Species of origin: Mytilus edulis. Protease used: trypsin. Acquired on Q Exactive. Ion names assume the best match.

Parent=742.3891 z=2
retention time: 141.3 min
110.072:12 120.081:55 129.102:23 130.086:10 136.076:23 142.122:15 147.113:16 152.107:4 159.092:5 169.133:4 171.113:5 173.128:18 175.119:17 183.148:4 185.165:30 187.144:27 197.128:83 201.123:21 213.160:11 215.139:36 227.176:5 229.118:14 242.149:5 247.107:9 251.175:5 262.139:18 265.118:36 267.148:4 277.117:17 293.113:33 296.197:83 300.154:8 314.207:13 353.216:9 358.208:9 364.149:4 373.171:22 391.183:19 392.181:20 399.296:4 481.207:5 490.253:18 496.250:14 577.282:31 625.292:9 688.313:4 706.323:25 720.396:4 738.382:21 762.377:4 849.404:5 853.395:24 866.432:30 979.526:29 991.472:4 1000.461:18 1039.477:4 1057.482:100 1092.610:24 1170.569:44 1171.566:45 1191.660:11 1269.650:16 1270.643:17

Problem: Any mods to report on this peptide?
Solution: Negative.

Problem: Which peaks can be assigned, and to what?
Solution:
Imm-F	120.08
y1-18	129.10
y1-17	130.09
y1	147.11
IG internal	171.11
TV-28 internal	173.13
VI-28 internal	185.17
a2	187.14
b2-18	197.13
TV internal	201.12
VI internal	213.16
b2	215.14
VE internal	229.12
y2	262.14
FE internal	277.12
b3-18	296.20
b3	314.21
FES internal	364.15
y3-18	373.17
y3	391.18
GFFE internal	481.21
y4	490.25
y5	577.28
y6-18	688.31
y6	706.32
y7	853.40
y8	1000.46
y9-18	1039.48
y9	1057.48
y10	1170.57
y10 13C	1171.57

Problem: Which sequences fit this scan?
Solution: LTVIGFFESVEDK (confidence 0.99)
Probable co-eluting peptide: EYVLLQLEASYR (2+, m/z 742.39): y1 175.12, b2 293.11, b3 392.18, y4 496.25, y5 625.29, y6 738.38, y7 866.43, y8 979.53, y9 1092.61